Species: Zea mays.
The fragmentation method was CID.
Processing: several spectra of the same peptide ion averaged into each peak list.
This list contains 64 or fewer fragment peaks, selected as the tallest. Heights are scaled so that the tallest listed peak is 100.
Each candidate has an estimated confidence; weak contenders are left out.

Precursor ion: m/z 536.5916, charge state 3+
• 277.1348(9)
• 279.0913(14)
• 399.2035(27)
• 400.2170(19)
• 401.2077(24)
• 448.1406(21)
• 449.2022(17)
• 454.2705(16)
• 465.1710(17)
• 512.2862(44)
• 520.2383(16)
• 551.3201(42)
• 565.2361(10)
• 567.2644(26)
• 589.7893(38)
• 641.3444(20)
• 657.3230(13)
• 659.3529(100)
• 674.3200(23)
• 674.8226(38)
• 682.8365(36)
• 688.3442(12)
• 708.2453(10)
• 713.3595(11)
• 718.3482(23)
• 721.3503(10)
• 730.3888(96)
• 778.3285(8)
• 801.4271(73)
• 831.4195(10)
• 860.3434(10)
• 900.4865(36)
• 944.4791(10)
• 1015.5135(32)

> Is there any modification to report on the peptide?
No, nothing to report.

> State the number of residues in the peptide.
Residue count: 14.

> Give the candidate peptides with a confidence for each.
DGAWYDVAAFLSHR
Match probability: 99%

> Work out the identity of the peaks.
659.3529 [y5]; 730.3888 [y6]; 801.4271 [y7]; 512.2862 [y4]; 589.7893 [y10^2]; 900.4865 [y8]; 682.8365 [y11^2]; 1015.5135 [y9]; 399.2035 [y3]; 401.2077 [y7^2]; 718.3482 [y12^2]; 674.3200 [y11-NH3^2]; 641.3444 [y5-H2O]; 465.1710 [int(WYD)]; 449.2022 [int(YDVA)]; 279.0913 [int(YD)]; 713.3595 [y6-NH3]; 708.2453 [b6]; 860.3434 [b8-H2O]